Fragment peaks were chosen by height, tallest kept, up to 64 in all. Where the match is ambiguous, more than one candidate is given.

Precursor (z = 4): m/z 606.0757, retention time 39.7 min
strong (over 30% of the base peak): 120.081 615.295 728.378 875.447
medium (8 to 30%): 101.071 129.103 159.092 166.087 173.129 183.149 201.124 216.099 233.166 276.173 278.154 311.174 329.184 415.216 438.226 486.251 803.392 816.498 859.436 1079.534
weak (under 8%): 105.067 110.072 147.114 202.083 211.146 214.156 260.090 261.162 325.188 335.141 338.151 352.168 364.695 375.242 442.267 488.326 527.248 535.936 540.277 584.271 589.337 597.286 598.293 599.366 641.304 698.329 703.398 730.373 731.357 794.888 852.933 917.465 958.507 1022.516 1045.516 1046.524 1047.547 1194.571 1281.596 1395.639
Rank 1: LSQLFKVPLNSDGFFLEAHMK
Certainty: high
Elemental formula: C113H173N27O30S
Theoretical neutral mass: 2420.2562 Da
Intensity explained: 84%
Bonds covered: 18 of 20
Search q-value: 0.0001
Protein match: 4Fe-4S dicluster domain-containing protein (SAMN02745219_00994, A0A1M6DTC6)
Precursor neutral mass: 2420.274 Da
Interpreted peaks: {"imm. F": 120.081, "y5": 615.295, "y6": 728.378, "y7": 875.447, "y1-H2O": 129.103, "y14^2": 803.392, "y4": 486.251, "imm. Q": 101.071, "SQ internal": 216.099, "a2": 173.129, "b3": 329.184, "y3": 415.216, "y9": 1079.534, "b2": 201.124, "b7": 816.498, "PL-CO internal": 183.149, "LF-CO internal": 233.166, "y2": 278.154, "FK internal": 276.173, "b3-H2O": 311.174, "y7^2": 438.226, "y11": 1281.596, "PLN internal": 325.188, "y10": 1194.571, "y15^2": 852.933, "PL internal": 211.146, "y6^2": 364.695, "PLNSD internal": 527.248, "LFKV internal": 488.326, "y8": 1022.516, "y5-H2O": 597.286, "y1": 147.114, "imm. H": 110.072, "FKV internal": 375.242, "y12^2": 698.329, "y14-NH3^2": 794.888, "b4": 442.267, "y9^2": 540.277, "y11^2": 641.304, "NS internal": 202.083, "GFF internal": 352.168, "LF internal": 261.162, "PLNSDG internal": 584.271, "y14^3": 535.936, "b5": 589.337, "SDG internal": 260.090, "y12": 1395.639}

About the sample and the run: Species: Desulfofundulus sp. TPOSR. The sample: strain: TPOSR (DSM 110707); genome: GCF_011393055.1; material: cells; treatment: lactate (20 mM) as electron donor; time: mid-exponential phase. Protease: trypsin. For these measurements the instrument was Orbitrap Exploris 480 and fragmentation was done by HCD.